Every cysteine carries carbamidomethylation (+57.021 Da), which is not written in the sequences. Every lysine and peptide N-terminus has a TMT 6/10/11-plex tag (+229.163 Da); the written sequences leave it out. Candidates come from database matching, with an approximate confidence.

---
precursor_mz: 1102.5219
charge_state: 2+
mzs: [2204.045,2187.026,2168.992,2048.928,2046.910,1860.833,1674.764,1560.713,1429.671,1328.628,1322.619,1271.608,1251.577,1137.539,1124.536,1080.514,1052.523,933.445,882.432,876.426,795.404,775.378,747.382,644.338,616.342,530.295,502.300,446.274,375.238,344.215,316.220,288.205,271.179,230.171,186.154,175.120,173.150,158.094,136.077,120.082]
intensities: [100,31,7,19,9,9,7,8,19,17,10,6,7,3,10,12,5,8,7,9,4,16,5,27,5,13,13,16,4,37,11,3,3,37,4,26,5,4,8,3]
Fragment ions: imm. F 120.082 | imm. Y 136.077 | y_1-NH3+ 158.094 | y_1+ 175.120 | intact tag 230.171 | y_2-NH3+ 271.179 | y_2+ 288.205 | a_1+ 316.220 | b_1+ 344.215 | y_3+ 375.238 | y_4+ 446.274 | a_2+ 502.300 | b_2+ 530.295 | a_3+ 616.342 | b_3+ 644.338 | a_4+ 747.382 | b_4+ 775.378 | y_7+ 795.404 | b_5+ 876.426 | y_8+ 882.432 | b_6+ 933.445 | a_7+ 1052.523 | b_7+ 1080.514 | y_11+ 1124.536 | b_8+ 1137.539 | b_9+ 1251.577 | y_12+ 1271.608 | b_10+ 1322.619 | y_13+ 1328.628 | y_14+ 1429.671 | y_15+ 1560.713 | y_16+ 1674.764 | y_17+ 1860.833 | precursor+ 2204.045
Possible identities:
1) NWNMTGFGNASGYEASIR, secure
Chemical formula: C93[13C]4H143N26[15N]O30S
Monoisotopic mass: 2203.0319 Da
Error: -1.2 ppm
Explained intensity: 86%
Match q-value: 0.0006
From protein: Uncharacterized protein (H16_A2520, Q0K8R3)
Species: Cupriavidus necator

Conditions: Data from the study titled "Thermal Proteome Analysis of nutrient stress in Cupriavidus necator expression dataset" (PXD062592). Species sampled: Cupriavidus necator H16. The sample: strain: H16; material: cells. The protease here was trypsin. MS instrument: Q Exactive. Charge deconvolution was applied to those fragments whose charge was readable.